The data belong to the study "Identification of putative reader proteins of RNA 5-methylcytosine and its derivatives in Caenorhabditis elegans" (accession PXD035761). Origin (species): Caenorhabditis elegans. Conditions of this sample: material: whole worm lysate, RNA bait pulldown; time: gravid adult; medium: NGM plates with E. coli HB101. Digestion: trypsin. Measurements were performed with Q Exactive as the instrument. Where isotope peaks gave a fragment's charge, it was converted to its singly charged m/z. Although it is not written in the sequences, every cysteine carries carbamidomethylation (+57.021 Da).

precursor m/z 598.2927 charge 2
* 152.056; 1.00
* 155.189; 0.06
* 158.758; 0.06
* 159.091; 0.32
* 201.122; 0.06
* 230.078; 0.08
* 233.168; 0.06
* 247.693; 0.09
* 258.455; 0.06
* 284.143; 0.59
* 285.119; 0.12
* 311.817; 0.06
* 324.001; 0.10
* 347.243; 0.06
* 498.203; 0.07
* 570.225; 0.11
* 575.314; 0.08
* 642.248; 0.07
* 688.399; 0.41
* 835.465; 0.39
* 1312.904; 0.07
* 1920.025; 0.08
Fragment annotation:
y5	575.314
y6	688.399
y7	835.465
b3	230.078
Peptide matches: {"GGDMFIESLAR": 0.90}
Formula: C51H82N14O17S
Calculated monoisotopic mass: 1194.5703 Da
Precursor error: +0.5 ppm
Share of listed intensity explained: 24%
Bond coverage: 4 of 10
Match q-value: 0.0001
Protein: Glycogen [starch] synthase (gsy-1, Q9U2D9)
Taxon: Caenorhabditis elegans
Observed mass: 1194.571 Da